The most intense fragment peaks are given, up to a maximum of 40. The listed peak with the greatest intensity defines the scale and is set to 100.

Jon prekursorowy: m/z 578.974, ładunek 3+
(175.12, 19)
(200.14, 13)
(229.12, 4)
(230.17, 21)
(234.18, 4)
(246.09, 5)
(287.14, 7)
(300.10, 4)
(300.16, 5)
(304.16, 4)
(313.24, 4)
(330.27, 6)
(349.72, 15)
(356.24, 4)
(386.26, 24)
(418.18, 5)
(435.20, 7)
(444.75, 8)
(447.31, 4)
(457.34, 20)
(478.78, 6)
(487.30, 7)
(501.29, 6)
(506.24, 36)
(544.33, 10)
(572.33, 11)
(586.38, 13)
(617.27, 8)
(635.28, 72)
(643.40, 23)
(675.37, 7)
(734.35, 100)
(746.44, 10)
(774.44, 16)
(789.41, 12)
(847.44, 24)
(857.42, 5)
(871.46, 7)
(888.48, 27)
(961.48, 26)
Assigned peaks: y1 at 175.12 | y2 at 304.16 | y3 at 435.20 | y4 at 506.24 | y5 at 635.28 | y6 at 734.35 | y7 at 847.44 | y8 at 961.48 | b2 at 457.34 | b3 at 586.38 | b4 at 643.40 | b5 at 774.44 | b6 at 888.48 | b6²⁺ at 444.75 | b7²⁺ at 501.29 | y2-NH3 at 287.14 | y3-NH3 at 418.18 | y5-H2O at 617.27 | b6-NH3 at 871.46 | a5 at 746.44 | int VE at 229.12 | int MN at 246.09 | int VEA at 300.16 | int K[TMT6plex]EG at 544.33 | int K[TMT6plex]EGM at 675.37 | whole tag at 230.17
Likeliest peptide: VK[TMT6plex]EGMNIVEAMER
Match confidence: 99%
Chemical formula: C70[13C]4H128N19[15N]O23S2
Calculated mass: 1733.9007 Da
Explained intensity: 80%
Bond coverage: 11 of 12
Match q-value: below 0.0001
Source protein: Peptidyl-prolyl cis-trans isomerase A (PPIA, P62937)
Protein positions: 132-144
Organism: Homo sapiens

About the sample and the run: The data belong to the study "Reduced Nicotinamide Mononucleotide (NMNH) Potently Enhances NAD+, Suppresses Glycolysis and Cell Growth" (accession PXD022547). The material is from Homo sapiens. Sample conditions: material: cultured cells. Protein digestion was performed with trypsin. Spectra from Orbitrap Fusion Lumos, fragmentation method HCD.